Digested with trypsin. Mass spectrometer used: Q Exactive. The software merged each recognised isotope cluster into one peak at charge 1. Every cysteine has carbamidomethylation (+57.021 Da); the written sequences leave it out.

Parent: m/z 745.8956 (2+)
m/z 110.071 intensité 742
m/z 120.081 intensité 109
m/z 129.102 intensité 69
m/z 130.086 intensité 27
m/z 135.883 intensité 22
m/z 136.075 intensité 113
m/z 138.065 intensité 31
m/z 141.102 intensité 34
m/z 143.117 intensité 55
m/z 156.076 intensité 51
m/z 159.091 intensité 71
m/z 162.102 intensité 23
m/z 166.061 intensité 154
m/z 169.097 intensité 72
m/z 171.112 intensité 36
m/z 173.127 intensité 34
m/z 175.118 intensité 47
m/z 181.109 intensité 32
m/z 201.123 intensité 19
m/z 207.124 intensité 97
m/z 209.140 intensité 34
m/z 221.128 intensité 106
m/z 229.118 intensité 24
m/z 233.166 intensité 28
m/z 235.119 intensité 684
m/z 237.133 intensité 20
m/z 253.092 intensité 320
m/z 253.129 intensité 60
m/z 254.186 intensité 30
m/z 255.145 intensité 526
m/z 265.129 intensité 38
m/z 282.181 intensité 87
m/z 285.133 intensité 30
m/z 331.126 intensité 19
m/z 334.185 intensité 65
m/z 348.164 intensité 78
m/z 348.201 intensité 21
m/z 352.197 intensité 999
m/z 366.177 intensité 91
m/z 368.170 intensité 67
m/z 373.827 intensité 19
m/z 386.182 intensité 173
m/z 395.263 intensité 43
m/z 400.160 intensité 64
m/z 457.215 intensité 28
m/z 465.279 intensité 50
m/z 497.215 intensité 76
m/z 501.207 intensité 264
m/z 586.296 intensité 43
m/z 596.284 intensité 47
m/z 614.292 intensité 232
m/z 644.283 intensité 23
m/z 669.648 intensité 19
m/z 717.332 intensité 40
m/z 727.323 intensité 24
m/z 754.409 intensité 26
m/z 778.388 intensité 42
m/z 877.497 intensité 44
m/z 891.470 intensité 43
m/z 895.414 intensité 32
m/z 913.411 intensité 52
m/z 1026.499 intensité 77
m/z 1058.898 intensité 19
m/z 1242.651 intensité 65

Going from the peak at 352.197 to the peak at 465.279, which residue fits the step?
Delta = 113.082; match: leucine or isoleucine (L/I) (residue mass 113.084).

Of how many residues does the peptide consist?
The peptide has 13 residues.

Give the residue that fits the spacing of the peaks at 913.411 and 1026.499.
The gap equals 113.088 and corresponds to leucine or isoleucine (L/I), which has a residue mass of 113.084.

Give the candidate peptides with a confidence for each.
TFHDLMPAILPHV
P(correct): 99%

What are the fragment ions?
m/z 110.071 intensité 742 imm. H
m/z 120.081 intensité 109 imm. F
m/z 129.102 intensité 69 ?
m/z 130.086 intensité 27 ?
m/z 135.883 intensité 22 ?
m/z 136.075 intensité 113 ?
m/z 138.065 intensité 31 ?
m/z 141.102 intensité 34 internal-PA-CO
m/z 143.117 intensité 55 ?
m/z 156.076 intensité 51 ?
m/z 159.091 intensité 71 ?
m/z 162.102 intensité 23 ?
m/z 166.061 intensité 154 ?
m/z 169.097 intensité 72 internal-PA
m/z 171.112 intensité 36 ?
m/z 173.127 intensité 34 ?
m/z 175.118 intensité 47 ?
m/z 181.109 intensité 32 ?
m/z 201.123 intensité 19 internal-DL-CO
m/z 207.124 intensité 97 internal-PH-CO
m/z 209.140 intensité 34 ?
m/z 221.128 intensité 106 a2
m/z 229.118 intensité 24 internal-DL
m/z 233.166 intensité 28 ?
m/z 235.119 intensité 684 internal-PH
m/z 237.133 intensité 20 y2-H2O
m/z 253.092 intensité 320 internal-HD
m/z 253.129 intensité 60 ?
m/z 254.186 intensité 30 ?
m/z 255.145 intensité 526 y2
m/z 265.129 intensité 38 ?
m/z 282.181 intensité 87 internal-PAI
m/z 285.133 intensité 30 internal-FH
m/z 331.126 intensité 19 ?
m/z 334.185 intensité 65 y3-H2O
m/z 348.164 intensité 78 ?
m/z 348.201 intensité 21 internal-LPH
m/z 352.197 intensité 999 y3
m/z 366.177 intensité 91 internal-HDL
m/z 368.170 intensité 67 b3-H2O
m/z 373.827 intensité 19 ?
m/z 386.182 intensité 173 b3
m/z 395.263 intensité 43 internal-PAIL
m/z 400.160 intensité 64 internal-FHD
m/z 457.215 intensité 28 b8++
m/z 465.279 intensité 50 y4
m/z 497.215 intensité 76 internal-HDLM
m/z 501.207 intensité 264 b4
m/z 586.296 intensité 43 a5
m/z 596.284 intensité 47 b5-H2O
m/z 614.292 intensité 232 b5
m/z 644.283 intensité 23 ?
m/z 669.648 intensité 19 ?
m/z 717.332 intensité 40 ?
m/z 727.323 intensité 24 b6-H2O
m/z 754.409 intensité 26 ?
m/z 778.388 intensité 42 ?
m/z 877.497 intensité 44 y8
m/z 891.470 intensité 43 ?
m/z 895.414 intensité 32 b8-H2O
m/z 913.411 intensité 52 b8
m/z 1026.499 intensité 77 b9
m/z 1058.898 intensité 19 ?
m/z 1242.651 intensité 65 y11